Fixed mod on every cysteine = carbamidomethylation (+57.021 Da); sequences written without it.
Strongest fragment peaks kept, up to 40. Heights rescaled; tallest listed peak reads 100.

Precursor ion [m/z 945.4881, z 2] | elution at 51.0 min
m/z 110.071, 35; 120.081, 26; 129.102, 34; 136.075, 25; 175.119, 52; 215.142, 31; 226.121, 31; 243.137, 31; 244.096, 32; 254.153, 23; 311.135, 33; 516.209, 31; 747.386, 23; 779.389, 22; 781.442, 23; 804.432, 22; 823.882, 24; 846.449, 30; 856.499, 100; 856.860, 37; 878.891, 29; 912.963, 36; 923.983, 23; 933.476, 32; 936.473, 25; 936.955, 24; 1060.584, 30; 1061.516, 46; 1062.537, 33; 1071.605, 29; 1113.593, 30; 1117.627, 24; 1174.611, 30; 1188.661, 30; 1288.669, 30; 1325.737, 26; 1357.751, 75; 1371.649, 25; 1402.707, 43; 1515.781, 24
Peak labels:
129.10: y1-H2O
136.08: immonium Y
516.21: b5-NH3
747.39: y7
846.45: y8
936.47: precursor-H2O++
1060.58: y10
1357.75: y13
Match: PTGYNPSITIVGTLEAEK (0.60); alternatively anything else (0.40)
Neutral mass: 1888.962 Da

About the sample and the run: This sample is of Bos taurus origin. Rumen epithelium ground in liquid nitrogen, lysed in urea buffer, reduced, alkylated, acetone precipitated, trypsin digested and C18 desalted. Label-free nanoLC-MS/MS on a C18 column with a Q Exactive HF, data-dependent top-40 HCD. Sample conditions: strain: Holstein; material: rumen epithelium. Digestion of the proteins employed trypsin. Peptides were fragmented with HCD and the spectra were recorded on Q Exactive HF.